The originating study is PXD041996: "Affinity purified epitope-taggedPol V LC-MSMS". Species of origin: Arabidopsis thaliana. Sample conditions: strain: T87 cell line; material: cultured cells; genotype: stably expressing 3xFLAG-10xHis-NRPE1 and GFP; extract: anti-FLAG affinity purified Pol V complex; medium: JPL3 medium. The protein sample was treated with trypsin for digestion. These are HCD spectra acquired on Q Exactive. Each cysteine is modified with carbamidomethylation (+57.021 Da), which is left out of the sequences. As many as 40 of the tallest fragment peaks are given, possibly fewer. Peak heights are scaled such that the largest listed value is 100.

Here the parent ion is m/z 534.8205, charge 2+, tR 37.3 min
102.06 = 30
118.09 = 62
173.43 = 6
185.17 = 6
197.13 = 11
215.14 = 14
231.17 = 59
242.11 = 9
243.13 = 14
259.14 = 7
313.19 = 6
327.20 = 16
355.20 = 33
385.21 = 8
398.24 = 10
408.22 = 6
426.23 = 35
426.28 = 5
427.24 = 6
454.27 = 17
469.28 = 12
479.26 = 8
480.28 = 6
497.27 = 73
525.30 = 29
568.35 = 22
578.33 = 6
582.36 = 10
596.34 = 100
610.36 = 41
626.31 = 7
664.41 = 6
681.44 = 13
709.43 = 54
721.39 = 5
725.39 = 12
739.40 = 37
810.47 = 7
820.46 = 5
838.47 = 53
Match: VPSGLAAIELV, confident, 99%
Precursor mass error: +3.5 ppm
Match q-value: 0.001
Observed mass: 1067.626 Da
Cleavage: one end was not made by the enzyme
Assignments: immonium E at 102.06 | y1 at 118.09 | b2 at 197.13 | int. IE-CO at 215.14 | y2 at 231.17 | int. PSG at 242.11 | int. IE at 243.13 | int. GLAA at 313.19 | int. PSGL at 355.20 | int. AAIE at 385.21 | b5 at 454.27 | int. PSGLAA at 497.27 | b6 at 525.30 | a7 at 568.35 | b7-H2O at 578.33 | b7 at 596.34 | a8 at 681.44 | b8 at 709.43 | a9 at 810.47 | b9-H2O at 820.46 | b9 at 838.47